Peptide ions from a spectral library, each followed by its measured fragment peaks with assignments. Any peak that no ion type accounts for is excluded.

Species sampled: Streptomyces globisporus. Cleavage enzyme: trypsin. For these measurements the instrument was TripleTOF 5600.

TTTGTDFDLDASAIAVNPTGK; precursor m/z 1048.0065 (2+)
402.236 | 1000 "y4"
516.274 | 759 "y5"
686.378 | 501 "y7"
185.093 | 286 "b2-H2O"
1143.608 | 259 "y12"
204.135 | 237 "y2"
1028.568 | 218 "y11"
957.543 | 208 "y10"
615.338 | 196 "y6"
375.151 | 182 "internal-TGTD"
1371.719 | 159 "y14"
159.077 | 152 "internal-TG"
870.491 | 148 "y9"
305.180 | 147 "y3"
997.489 | 147 "y20 2+"
384.221 | 143 "y4-H2O"
203.103 | 139 "b2"
799.471 | 128 "y8"
286.138 | 114 "b3-H2O"
175.108 | 113 "a2"
1256.693 | 111 "y13"
263.102 | 104 "internal-DF"
212.104 | 102 "internal-NP"
498.267 | 91 "y5-H2O"
129.104 | 84 "y1-H2O"
343.196 | 83 "internal-ASAI"
86.098 | 82 "Imm-L/I"
235.107 | 82 "internal-DF-CO"
706.308 | 76 "b7-H2O"
559.240 | 76 "b6-H2O"
171.115 | 64 "internal-AV"
Conf.: 99%

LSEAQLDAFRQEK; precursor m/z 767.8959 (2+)
1006.537 | 1000 "y8"
1134.582 | 867 "y9"
1205.612 | 845 "y10"
893.457 | 808 "y7"
86.097 | 802 "Imm-L/I"
201.125 | 733 "b2"
778.428 | 610 "y6"
312.157 | 503 "b3-H2O"
330.172 | 477 "b3"
183.115 | 397 "b2-H2O"
988.508 | 393 "y8-H2O"
401.197 | 361 "b4"
173.131 | 333 "a2"
560.318 | 332 "y4"
711.351 | 310 "y12 2+"
102.056 | 294 "Imm-E"
603.315 | 286 "y10 2+"
707.390 | 273 "y5"
1334.664 | 256 "y11"
529.258 | 251 "b5"
101.071 | 219 "Imm-Q"
543.297 | 219 "y4-NH3"
Conf.: 99%